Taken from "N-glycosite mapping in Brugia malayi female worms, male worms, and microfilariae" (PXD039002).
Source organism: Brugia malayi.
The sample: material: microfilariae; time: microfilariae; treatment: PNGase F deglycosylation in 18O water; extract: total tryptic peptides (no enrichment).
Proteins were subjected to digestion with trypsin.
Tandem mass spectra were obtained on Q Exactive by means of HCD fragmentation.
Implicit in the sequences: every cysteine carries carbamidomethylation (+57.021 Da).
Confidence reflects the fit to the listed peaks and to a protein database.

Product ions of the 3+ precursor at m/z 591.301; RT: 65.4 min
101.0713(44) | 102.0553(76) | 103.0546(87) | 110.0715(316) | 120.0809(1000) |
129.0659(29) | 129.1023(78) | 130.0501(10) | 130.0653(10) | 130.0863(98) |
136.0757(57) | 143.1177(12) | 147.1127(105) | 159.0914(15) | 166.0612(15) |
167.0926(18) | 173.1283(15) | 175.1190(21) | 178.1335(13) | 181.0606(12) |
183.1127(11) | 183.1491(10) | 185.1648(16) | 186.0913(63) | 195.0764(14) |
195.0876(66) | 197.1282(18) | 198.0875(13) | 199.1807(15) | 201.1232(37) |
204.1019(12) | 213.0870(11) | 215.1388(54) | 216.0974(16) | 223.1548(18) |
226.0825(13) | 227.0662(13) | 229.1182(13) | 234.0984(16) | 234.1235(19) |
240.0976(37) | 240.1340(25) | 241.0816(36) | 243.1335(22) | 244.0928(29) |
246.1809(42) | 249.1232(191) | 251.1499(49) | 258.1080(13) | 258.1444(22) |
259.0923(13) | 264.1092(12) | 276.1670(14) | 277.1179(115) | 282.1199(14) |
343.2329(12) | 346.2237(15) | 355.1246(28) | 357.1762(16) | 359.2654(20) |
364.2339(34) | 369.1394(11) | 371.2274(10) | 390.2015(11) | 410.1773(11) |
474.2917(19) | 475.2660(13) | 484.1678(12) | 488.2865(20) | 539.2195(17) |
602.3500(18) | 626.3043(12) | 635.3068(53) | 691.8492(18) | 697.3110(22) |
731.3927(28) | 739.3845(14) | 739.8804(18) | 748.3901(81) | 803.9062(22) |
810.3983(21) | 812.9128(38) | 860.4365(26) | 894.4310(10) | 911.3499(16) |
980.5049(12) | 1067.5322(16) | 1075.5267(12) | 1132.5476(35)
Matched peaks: {"101.0713": "Imm-Q", "102.0553": "Imm-E", "110.0715": "Imm-H", "120.0809": "Imm-F", "129.1023": "y1-H2O", "130.0863": "y1-NH3", "147.1127": "y1", "167.0926": "int HG-CO", "195.0876": "int HG", "198.0875": "int SQ-H2O", "201.1232": "int DL-CO", "215.1388": "int EL-CO", "216.0974": "int SQ", "223.1548": "int LH-CO", "229.1182": "int DL", "240.0976": "int QE-H2O", "241.0816": "int EE-H2O", "243.1335": "int EL", "244.0928": "int QD", "246.1809": "y2", "249.1232": "a2", "251.1499": "int LH", "258.1080": "int QE", "259.0923": "int EE", "264.1092": "int HGS-H2O", "277.1179": "b2", "282.1199": "int HGS", "357.1762": "int QDL", "359.2654": "y3", "364.2339": "int LLH", "390.2015": "b3", "410.1773": "int HGSQ", "474.2917": "y4", "602.3500": "y5", "626.3043": "y11-H2O++", "635.3068": "y11++", "691.8492": "y12++", "731.3927": "y6", "739.3845": "y13-H2O++", "739.8804": "y13-NH3++", "748.3901": "y13++", "803.9062": "y14-H2O++", "812.9128": "y14++", "860.4365": "y7", "1075.5267": "y9", "1132.5476": "y10"}
ID: FELLHGSQEEQDLVK
Confidence in the match: secure
Also possible: n/a
Theoretical neutral mass: 1770.8788 Da | Intensity explained: 79% | Cleavages seen: 13 of 14 | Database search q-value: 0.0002 | Measured neutral mass: 1770.881 Da